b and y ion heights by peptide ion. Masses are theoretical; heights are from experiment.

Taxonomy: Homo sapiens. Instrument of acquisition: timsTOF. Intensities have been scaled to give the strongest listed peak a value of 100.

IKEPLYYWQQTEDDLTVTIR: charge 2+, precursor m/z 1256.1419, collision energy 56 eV
371.229 100 b3
488.319 11 y4
702.451 74 y6
907.492 52 b7
1093.572 33 b8
1221.630 20 b9

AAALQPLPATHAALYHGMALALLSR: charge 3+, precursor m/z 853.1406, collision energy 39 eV
327.203 57 b4
455.261 58 b5
552.314 89 b6
862.967 96 y16^2
874.518 25 y8
947.012 59 y18^2
1052.080 75 y20^2
1068.598 100 y10

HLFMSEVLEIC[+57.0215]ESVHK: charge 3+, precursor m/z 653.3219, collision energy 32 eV
398.219 72 b3
436.718 100 y7^2
599.315 69 y5
616.291 45 b5
745.334 66 b6
759.345 34 y6
780.873 43 y13^2
844.402 56 b7
872.429 55 y7
1001.472 44 y8
1114.556 24 y9

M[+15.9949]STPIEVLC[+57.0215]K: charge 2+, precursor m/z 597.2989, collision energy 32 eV
235.075 64 b2
307.143 63 y2
420.228 60 y3
519.296 84 y4
648.339 76 y5
761.423 100 y6
858.475 57 y7
959.523 62 y8
1046.555 30 y9

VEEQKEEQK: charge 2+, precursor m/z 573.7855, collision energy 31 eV
229.118 61 b2
404.214 100 y3
743.357 79 b6
789.410 70 y6
872.400 76 b7
918.453 31 y7
1047.495 33 y8

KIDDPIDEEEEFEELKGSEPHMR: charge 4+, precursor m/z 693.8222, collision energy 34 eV
472.240 100 b4
540.271 21 y4
569.293 44 b5
656.819 77 y11^2
682.377 40 b6
730.354 98 y12^2
756.346 59 y6
797.404 39 b7
813.367 59 y7
923.917 62 y15^2
926.447 30 b8
941.462 58 y8
1055.489 9 b9
1183.589 15 y10
1184.532 16 b10
1312.631 16 y11